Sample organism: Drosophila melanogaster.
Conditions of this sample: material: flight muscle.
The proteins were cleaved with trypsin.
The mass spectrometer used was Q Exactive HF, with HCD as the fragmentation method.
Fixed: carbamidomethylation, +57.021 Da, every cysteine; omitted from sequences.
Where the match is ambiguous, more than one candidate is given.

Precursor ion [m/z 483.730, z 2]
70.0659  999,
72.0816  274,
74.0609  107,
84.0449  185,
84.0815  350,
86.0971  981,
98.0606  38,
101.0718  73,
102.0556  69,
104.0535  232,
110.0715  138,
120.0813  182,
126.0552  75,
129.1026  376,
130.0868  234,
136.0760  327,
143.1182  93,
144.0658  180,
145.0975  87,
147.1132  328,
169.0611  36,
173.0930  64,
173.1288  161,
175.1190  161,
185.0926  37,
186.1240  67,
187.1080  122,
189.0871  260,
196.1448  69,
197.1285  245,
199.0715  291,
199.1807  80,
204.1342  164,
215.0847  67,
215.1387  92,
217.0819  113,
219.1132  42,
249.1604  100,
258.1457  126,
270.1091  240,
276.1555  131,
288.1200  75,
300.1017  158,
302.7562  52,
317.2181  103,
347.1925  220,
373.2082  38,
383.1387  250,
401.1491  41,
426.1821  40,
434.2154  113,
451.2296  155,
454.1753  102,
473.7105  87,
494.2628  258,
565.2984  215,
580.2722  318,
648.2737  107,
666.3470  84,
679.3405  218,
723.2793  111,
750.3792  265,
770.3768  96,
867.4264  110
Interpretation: DTAVEFER, 99%
Modified residues: none; Intensity explained: 26%; Bond coverage: 5 of 7; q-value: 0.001; Source protein: Spectrin beta chain (beta-Spec, M9PF16); Residues: 2142-2149; Species: Drosophila melanogaster; Neutral mass: 965.445 Da
Peak assignments: immonium V at 72.0816; immonium T at 74.0609; immonium E-H2O at 84.0449; immonium E at 102.0556; immonium F at 120.0813; y1 at 175.1190; a2 at 189.0871; b2-H2O at 199.0715; b2 at 217.0819; b3-H2O at 270.1091; b3 at 288.1200; y3 at 451.2296; y4 at 580.2722; y5 at 679.3405; y6 at 750.3792